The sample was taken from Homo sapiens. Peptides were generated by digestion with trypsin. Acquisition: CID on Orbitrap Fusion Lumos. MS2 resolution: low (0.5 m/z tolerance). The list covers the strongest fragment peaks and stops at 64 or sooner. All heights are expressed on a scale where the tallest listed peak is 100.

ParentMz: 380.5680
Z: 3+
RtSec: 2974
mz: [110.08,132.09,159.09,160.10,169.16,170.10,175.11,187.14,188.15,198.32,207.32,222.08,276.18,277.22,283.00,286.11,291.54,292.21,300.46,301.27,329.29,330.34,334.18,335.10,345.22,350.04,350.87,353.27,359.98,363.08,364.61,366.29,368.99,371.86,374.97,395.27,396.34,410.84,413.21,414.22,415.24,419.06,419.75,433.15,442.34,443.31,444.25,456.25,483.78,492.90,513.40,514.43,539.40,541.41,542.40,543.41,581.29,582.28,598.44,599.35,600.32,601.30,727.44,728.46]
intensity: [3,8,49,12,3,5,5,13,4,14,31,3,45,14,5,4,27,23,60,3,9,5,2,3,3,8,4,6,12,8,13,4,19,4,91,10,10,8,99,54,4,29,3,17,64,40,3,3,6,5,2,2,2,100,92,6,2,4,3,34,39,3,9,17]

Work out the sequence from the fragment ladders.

The precursor at m/z 380.5680 with charge 3+ has a neutral mass of 1138.682 Da.

Reading from the C-terminal end, the y series starts at water plus a proton (19.018):
y1 175.11: +156.09 = R
y2 276.18: +101.07 = T
y3 413.21: +137.03 = H
y4 599.35: +186.14 = W
From the end of the y ladder to the whole peptide (MH+): 540.34 = an unread stretch

Start at 1.007 (a proton) and follow the b series from the N-terminus:
b1 329.29: +328.28 = V with the terminal +229.16
b2 442.34: +113.05 = L/I
b3 541.41: +99.07 = V
b4 727.44: +186.03 = W
What is left from the last b ion to MH+ less water: 394.24 = an unread stretch

Peptide matched to the spectrum: [TMT6plex]-VLVWHTR, computed mass 1138.681 Da. The ladders do not distinguish L from I.

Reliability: 99%
Peak annotations: b3 at 541.41, y3 at 413.21, precursor-H2O 3+ at 374.97, b2 at 442.34, y4 2+ at 300.46, immonium W at 159.09, y2 at 276.18, y4 at 599.35, y3 2+ at 207.32, b5 2+ at 433.15, b4 2+ at 364.61, y3-H2O at 395.27, b1 at 329.29, b4 at 727.44, y5 2+ at 350.04, y1 at 175.11, immonium H at 110.08, a3 at 513.40, y4-H2O at 581.29